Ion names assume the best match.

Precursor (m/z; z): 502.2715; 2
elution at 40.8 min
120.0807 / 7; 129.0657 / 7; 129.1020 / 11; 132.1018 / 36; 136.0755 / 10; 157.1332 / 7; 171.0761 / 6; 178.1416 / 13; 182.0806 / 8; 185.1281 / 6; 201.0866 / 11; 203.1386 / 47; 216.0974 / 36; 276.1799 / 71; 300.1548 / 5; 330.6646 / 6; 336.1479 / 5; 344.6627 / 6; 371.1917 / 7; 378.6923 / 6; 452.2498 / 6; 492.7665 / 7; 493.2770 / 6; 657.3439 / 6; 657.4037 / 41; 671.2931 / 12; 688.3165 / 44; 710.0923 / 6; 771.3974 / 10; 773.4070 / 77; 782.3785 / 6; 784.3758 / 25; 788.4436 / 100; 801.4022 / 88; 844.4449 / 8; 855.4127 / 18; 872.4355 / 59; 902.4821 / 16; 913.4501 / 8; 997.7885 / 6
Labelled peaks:
788.4436	y7
801.4022	b7
773.4070	a7
872.4355	b8
203.1386	y2
688.3165	b6
657.4037	y6
216.0974	b2
132.1018	y1
784.3758	b7-NH3
855.4127	b8-NH3
902.4821	y8
671.2931	b6-NH3
844.4449	a8
185.1281	y2-H2O
344.6627	b6^2
336.1479	b6-NH3^2
Leading candidate: TNMNRALAL (prob. 99%)
Modifications: none
Calculated monoisotopic mass: 1002.5280 Da
Error: +0.4 ppm
Protein's organism: Homo sapiens
Observed mass: 1002.528 Da

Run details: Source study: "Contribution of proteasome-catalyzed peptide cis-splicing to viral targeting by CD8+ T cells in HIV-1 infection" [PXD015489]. The sample was taken from Homo sapiens. There was no protease digestion in this experiment. Tandem mass spectra were obtained on Orbitrap Fusion Lumos.